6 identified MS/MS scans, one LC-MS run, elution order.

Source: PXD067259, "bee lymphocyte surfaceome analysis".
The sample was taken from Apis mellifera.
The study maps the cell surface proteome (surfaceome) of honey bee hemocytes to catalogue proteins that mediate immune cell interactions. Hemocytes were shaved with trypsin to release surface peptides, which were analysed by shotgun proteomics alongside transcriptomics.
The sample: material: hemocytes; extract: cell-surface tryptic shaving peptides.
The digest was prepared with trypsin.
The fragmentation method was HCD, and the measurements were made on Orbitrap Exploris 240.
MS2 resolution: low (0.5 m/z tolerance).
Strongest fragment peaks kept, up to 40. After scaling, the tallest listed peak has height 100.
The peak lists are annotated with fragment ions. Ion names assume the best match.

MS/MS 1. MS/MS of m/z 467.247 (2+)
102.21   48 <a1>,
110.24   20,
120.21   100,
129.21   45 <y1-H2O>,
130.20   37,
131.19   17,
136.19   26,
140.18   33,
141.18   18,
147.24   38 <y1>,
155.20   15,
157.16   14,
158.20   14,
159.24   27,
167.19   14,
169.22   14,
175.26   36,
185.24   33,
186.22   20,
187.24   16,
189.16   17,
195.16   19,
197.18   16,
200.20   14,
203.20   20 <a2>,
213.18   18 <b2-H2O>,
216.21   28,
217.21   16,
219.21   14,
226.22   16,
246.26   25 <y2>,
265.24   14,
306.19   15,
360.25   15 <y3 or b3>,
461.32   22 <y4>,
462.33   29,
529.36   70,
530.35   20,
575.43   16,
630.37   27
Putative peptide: ETELTNVK
Confidence in the match: 0.95
Matched intensity: 23%; Protein: Enolase-phosphatase E1 (LOC411809, A0A7M7L4F2); Residues whose order the peaks leave open: E1-L4, T5-N6

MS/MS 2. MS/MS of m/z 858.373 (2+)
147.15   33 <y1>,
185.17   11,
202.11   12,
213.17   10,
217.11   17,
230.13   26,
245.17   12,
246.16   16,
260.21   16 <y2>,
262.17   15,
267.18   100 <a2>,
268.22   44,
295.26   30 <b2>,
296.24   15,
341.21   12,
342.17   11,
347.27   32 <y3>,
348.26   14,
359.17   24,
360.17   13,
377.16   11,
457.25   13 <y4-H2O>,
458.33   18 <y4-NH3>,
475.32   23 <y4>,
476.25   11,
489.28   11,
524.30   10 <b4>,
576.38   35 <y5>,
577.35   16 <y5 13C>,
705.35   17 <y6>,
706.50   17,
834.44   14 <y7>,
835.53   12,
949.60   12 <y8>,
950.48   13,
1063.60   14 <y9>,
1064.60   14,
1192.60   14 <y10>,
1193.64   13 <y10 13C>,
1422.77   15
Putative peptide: FFNDENDEETQSLK
Confidence in the match: 0.99
Matched intensity: 53%; Protein: 26S proteasome non-ATPase regulatory subunit 12 (LOC409880, A0A7M7R420); Residues whose order the peaks leave open: N3-D4

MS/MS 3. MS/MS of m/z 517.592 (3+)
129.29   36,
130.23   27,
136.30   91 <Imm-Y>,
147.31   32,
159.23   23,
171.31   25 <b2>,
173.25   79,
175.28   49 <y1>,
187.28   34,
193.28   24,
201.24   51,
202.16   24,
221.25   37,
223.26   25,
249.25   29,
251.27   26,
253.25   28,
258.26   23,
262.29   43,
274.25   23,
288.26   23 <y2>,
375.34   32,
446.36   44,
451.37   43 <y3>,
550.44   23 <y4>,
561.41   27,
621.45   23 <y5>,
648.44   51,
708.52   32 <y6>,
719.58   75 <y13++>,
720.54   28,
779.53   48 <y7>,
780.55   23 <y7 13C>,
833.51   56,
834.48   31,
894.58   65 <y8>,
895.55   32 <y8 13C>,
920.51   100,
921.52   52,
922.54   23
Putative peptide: LGYGEHDASAVYIR
Confidence in the match: 0.99
Matched intensity: 35%; Protein: Cytokine-like nuclear factor N-PAC (LOC550663, A0A7M7TFK2); Residues whose order the peaks leave open: Y3-H6

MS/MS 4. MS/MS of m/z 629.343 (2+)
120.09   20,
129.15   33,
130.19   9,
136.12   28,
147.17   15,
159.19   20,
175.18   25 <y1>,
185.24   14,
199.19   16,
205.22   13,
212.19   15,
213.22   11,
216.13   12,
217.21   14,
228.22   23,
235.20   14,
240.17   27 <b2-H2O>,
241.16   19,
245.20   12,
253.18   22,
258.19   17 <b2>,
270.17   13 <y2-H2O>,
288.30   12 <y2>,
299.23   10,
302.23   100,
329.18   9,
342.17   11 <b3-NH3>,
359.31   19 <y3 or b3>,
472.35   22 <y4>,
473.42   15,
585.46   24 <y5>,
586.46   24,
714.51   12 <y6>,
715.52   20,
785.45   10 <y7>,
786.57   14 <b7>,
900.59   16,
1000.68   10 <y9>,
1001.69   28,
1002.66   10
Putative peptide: EQTNAELLALR
Confidence in the match: 0.99
Matched intensity: 28%; Protein: Kinectin isoform X1 (LOC409414, A0A7M7L2R2); Residues whose order the peaks leave open: E1-Q2, T3-N4, L8-A9

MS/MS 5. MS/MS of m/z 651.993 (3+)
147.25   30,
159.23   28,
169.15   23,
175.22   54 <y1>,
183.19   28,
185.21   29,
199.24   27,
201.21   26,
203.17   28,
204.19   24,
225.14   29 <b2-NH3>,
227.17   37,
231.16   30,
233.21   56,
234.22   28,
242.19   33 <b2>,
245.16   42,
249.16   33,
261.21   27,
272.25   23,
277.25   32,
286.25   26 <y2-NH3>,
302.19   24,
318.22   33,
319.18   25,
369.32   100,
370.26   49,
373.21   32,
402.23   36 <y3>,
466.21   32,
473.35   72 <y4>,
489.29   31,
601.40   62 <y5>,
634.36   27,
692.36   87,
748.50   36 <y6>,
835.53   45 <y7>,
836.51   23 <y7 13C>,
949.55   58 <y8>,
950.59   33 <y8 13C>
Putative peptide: LQDEFTSALNSFQAVQR
Confidence in the match: 0.99
Matched intensity: 34%; Protein: Syntaxin-7 (412816, A0A7M7GXH1); Residues whose order the peaks leave open: L1-Q2, D3-L9, V15-Q16

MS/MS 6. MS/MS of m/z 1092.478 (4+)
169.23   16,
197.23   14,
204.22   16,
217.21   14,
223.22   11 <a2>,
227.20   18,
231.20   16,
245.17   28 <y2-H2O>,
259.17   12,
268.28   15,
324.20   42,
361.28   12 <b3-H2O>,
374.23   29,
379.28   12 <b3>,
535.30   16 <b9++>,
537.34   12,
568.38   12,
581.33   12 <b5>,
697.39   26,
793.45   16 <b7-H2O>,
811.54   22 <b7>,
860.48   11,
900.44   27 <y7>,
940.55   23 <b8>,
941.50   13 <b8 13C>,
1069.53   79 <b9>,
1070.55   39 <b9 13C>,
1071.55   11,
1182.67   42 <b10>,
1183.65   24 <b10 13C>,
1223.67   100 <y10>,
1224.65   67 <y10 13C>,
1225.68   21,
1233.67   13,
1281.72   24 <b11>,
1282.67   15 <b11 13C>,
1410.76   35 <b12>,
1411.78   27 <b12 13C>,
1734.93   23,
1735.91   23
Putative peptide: HIQSDTEEELVEPVAAYGPHPEEEQEAEPPEPFEYTED
Confidence in the match: 0.90
Matched intensity: 65%; Protein: 26S proteasome non-ATPase regulatory subunit 1-like (LOC409699, A0A7M6UEA7); Residues whose order the peaks leave open: H1-Q3, S4-D5, T6-E7, P13-E28, P29-E31, P32-D38